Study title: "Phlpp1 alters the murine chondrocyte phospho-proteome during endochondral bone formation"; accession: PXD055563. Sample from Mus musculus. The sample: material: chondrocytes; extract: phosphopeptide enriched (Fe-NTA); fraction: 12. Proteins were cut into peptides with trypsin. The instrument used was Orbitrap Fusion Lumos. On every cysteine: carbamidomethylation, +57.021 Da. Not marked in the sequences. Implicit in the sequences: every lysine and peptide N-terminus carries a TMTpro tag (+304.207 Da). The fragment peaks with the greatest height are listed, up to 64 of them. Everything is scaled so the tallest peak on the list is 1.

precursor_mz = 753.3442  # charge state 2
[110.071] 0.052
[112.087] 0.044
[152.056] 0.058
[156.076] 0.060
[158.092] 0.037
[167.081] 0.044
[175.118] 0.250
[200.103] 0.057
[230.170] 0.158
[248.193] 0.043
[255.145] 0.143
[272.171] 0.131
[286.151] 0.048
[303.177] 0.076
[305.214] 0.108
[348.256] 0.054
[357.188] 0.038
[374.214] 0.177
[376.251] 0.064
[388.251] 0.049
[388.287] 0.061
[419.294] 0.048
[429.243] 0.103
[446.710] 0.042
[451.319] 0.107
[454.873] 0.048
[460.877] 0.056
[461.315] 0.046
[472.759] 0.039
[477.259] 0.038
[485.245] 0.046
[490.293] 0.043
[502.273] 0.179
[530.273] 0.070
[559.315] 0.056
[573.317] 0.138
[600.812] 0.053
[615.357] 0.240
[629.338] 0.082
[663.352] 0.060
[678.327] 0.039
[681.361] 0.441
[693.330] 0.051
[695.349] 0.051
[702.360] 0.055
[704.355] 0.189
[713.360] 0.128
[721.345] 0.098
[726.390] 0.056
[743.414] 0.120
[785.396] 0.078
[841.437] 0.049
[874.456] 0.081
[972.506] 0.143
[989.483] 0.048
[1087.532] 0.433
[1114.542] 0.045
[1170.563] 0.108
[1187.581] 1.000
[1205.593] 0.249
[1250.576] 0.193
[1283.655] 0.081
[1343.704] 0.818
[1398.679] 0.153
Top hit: ANS(ph)M(ox)EGLMPR 90%
Modifications: phosphorylation on S3 and oxidation on M4 | Monoisotopic mass: 1504.6740 Da | Mass error: -0.1 ppm | Bond coverage: 6 of 9 | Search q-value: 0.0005 | Protein match: Adenylate cyclase type 6 (Adcy6, Q01341) | Residues: 571-580 | Precursor neutral mass: 1504.674 Da | Order taken from the database: S3-M4, G6-M8
Ion assignments: y1 = 175.118 | parent-H3PO4^2+ = 704.355 | y2-NH3 = 255.145 | y5 = 573.317 | y2 = 272.171 | cleaved tag = 305.214 | parent-CH4SO^2+ = 721.345 | y7-CH4SO = 785.396 | b1 = 376.251 | b3-H3PO4 = 559.315 | y6 = 702.360 | a1 = 348.256 | R-NH3 immonium = 112.087 | b2 = 490.293 | y1-NH3 = 158.092